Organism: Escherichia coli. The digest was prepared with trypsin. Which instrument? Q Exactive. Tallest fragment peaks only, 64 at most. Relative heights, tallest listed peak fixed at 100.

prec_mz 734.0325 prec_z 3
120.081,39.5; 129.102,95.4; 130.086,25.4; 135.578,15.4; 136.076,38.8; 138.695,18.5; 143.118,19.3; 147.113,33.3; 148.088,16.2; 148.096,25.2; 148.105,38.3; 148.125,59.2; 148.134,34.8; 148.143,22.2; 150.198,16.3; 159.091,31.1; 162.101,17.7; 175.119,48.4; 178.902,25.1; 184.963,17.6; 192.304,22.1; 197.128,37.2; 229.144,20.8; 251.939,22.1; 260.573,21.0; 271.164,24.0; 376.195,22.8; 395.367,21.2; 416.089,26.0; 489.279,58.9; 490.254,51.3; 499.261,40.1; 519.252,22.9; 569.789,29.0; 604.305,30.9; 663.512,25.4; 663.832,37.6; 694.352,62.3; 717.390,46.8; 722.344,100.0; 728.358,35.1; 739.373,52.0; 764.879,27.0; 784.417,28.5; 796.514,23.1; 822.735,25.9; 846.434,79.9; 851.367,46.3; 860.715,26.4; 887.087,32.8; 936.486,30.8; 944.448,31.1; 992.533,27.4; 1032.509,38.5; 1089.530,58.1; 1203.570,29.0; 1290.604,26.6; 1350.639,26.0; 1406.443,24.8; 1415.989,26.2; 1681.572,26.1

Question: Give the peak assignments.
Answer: b6+ = 722.34; y7+ = 846.43; a6+ = 694.35; y4+ = 489.28; y9+ = 1089.53; b8-H2O++ = 490.25; y1+ = 175.12; y6+ = 717.39; b8++ = 499.26; imm F = 120.08; imm Y = 136.08; y8+ = 1032.51; parent-NH3+++ = 728.36; imm W = 159.09; y5+ = 604.31; y10+ = 1203.57; y11+ = 1350.64; y3+ = 376.20

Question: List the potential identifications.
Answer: RSVESYKFNGWELDINSR - 99%

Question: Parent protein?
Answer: Aerobic respiration control protein ArcA (arcA, P0A9Q3), residues 132 to 149.

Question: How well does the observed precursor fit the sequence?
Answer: m/z calculated: 734.0309. Resulting error: +2.2 ppm.

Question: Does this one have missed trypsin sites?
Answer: 2, namely after R1 and K7.